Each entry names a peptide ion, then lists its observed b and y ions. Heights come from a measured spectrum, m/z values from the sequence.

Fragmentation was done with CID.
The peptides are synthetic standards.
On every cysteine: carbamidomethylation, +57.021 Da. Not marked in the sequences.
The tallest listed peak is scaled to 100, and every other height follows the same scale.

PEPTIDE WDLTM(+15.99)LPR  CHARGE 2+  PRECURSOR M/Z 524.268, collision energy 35
272.1717 -> 39 "y2" | 302.1135 -> 46 "b2" | 373.7151 -> 11 "y6^2+" | 385.2558 -> 25 "y3" | 415.1976 -> 18 "b3" |
516.2453 -> 100 "b4" | 532.2912 -> 21 "y4" | 633.3389 -> 54 "y5" | 663.2807 -> 7 "b5" | 746.4229 -> 89 "y6" |
776.3647 -> 14 "b6" | 861.4499 -> 18 "y7"

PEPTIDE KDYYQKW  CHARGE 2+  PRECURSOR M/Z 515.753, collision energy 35
205.0972 -> 37 "y1" | 244.1292 -> 11 "b2" | 333.1921 -> 24 "y2" | 407.1925 -> 13 "b3" | 413.7083 -> 16 "b6^2+" |
451.7058 -> 8 "y6^2+" | 461.2507 -> 11 "y3" | 570.2559 -> 21 "b4" | 624.3140 -> 13 "y4" | 698.3144 -> 29 "b5" |
787.3774 -> 32 "y5" | 826.4094 -> 100 "b6" | 902.4043 -> 71 "y6"

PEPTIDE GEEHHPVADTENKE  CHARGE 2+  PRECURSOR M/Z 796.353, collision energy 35
390.1983 -> 5 "y3" | 403.6800 -> 11 "y7^2+" | 453.1729 -> 21 "b4" | 486.7121 -> 5 "b9^2+" | 590.2318 -> 44 "b5" |
601.7573 -> 4 "b11^2+" | 620.2886 -> 47 "y5" | 658.7787 -> 32 "b12^2+" | 687.2845 -> 6 "b6" | 703.3207 -> 7 "y12^2+" |
722.8262 -> 58 "b13^2+" | 735.3156 -> 4 "y6" | 786.3529 -> 25 "b7" | 857.3900 -> 4 "b8" | 905.4211 -> 3 "y8" |
972.4170 -> 30 "b9" | 1002.4738 -> 100 "y9" | 1073.4647 -> 11 "b10" | 1139.5327 -> 6 "y10" | 1202.5072 -> 27 "b11" |
1316.5502 -> 6 "b12" | 1444.6451 -> 5 "b13"

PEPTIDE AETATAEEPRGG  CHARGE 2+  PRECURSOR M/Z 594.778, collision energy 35
201.0870 -> 1 "b2" | 289.1619 -> 2 "y3" | 302.1347 -> 2 "b3" | 373.1718 -> 11 "b4" | 386.2146 -> 100 "y4" |
408.6960 -> 2 "y8^2+" | 474.2195 -> 23 "b5" | 515.2573 -> 68 "y5" | 528.7515 -> 19 "b10^2+" | 545.2566 -> 38 "b6" |
557.2622 -> 4 "b11^2+" | 559.2596 -> 3 "y11^2+" | 644.2998 -> 86 "y6" | 674.2991 -> 34 "b7" | 715.3369 -> 73 "y7" |
803.3417 -> 53 "b8" | 816.3846 -> 34 "y8" | 900.3945 -> 3 "b9"

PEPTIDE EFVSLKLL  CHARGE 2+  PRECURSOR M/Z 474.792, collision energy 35
245.1860 -> 9 "y2" | 277.1183 -> 7 "b2" | 336.7364 -> 6 "y6^2+" | 373.2809 -> 100 "y3" | 376.1867 -> 4 "b3" |
409.2445 -> 2 "b7^2+" | 463.2187 -> 1 "b4" | 486.3650 -> 9 "y4" | 573.3970 -> 35 "y5" | 576.3028 -> 3 "b5" |
672.4655 -> 13 "y6" | 704.3978 -> 3 "b6" | 817.4818 -> 6 "b7"

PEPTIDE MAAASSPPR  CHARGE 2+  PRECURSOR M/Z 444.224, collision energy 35
175.1190 -> 20 "y1" | 203.0849 -> 33 "b2" | 272.1717 -> 3 "y2" | 274.1220 -> 46 "b3" | 343.1850 -> 12 "y7^2+" |
345.1591 -> 56 "b4" | 369.2245 -> 64 "y3" | 378.7036 -> 3 "y8^2+" | 432.1911 -> 25 "b5" | 456.2565 -> 53 "y4" |
519.2231 -> 23 "b6" | 543.2885 -> 100 "y5" | 614.3256 -> 43 "y6" | 685.3628 -> 80 "y7" | 713.3287 -> 1 "b8" |
756.3999 -> 13 "y8"